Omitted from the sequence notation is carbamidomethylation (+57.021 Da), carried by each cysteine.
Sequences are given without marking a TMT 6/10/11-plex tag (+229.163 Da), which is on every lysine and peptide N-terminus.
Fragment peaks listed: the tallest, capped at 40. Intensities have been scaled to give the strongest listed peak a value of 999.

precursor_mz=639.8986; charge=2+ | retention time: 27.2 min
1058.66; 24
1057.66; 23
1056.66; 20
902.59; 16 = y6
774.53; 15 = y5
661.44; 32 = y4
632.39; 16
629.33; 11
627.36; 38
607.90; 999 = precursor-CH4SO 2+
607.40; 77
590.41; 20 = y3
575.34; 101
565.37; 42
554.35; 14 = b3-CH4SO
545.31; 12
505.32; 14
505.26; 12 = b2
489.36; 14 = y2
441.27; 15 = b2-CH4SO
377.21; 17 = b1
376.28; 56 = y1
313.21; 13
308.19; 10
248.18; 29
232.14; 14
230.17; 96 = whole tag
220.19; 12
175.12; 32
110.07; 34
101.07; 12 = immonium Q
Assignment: M(ox)QIATLK - 90%
Elemental formula: C51[13C]8H105N11[15N]2O15S
Precursor error: +3.4 ppm
Matched intensity: 72%
Observed mass: 1277.783 Da
Order not shown by the fragments: none

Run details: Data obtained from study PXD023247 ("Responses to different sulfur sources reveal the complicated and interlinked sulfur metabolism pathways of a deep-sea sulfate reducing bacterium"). The specimen is from Oceanidesulfovibrio marinus. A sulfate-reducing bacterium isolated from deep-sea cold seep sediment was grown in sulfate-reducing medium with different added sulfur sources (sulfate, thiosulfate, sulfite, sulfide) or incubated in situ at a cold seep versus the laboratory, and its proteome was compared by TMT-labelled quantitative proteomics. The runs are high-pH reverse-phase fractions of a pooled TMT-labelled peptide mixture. Recorded for this sample: run type: fraction series; strain: CS1; material: cells. The protease used was trypsin. The measurements used Q Exactive Plus as the mass spectrometer and HCD for fragmentation.